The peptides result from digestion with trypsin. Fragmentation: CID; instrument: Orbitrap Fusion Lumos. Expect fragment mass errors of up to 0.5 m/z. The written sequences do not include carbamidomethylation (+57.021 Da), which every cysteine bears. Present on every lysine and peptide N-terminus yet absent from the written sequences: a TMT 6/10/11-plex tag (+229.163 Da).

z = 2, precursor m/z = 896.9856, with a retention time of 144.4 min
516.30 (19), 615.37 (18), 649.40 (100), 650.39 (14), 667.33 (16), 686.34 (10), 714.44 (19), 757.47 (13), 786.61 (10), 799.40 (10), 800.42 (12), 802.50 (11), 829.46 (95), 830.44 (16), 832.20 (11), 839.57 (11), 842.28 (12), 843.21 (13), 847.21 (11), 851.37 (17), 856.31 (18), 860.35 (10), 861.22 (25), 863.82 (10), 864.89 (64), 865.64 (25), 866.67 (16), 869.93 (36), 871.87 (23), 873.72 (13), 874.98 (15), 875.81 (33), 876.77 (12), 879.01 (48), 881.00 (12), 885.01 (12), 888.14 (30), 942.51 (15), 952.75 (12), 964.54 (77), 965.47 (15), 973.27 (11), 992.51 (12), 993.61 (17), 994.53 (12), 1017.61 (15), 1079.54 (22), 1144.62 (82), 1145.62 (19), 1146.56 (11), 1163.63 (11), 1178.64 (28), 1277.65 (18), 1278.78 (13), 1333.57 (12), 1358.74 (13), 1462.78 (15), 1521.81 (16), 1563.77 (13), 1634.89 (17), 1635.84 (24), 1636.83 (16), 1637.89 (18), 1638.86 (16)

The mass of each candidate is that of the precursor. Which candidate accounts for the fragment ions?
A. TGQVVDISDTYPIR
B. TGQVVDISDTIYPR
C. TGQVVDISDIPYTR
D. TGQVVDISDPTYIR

TGQVVDISDTIYPR, option B. Ion types: b and y; matched: 13 for A, 15 for B, 13 for C and 13 for D.

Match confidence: secure, 99%
Peak annotations:
y5: 649.40
b6: 829.46
b9: 1144.62
y8: 964.54
parent-18^2+: 888.14
y10: 1178.64
y9: 1079.54
b5: 714.44
b9 M+1: 1145.62
b3: 516.30
y11: 1277.65
b4: 615.37
y7: 851.37
b6 M+1: 830.44
b12: 1521.81
b7: 942.51
y13: 1462.78
y8 M+1: 965.47
y5 M+1: 650.39
y11 M+1: 1278.78
b11: 1358.74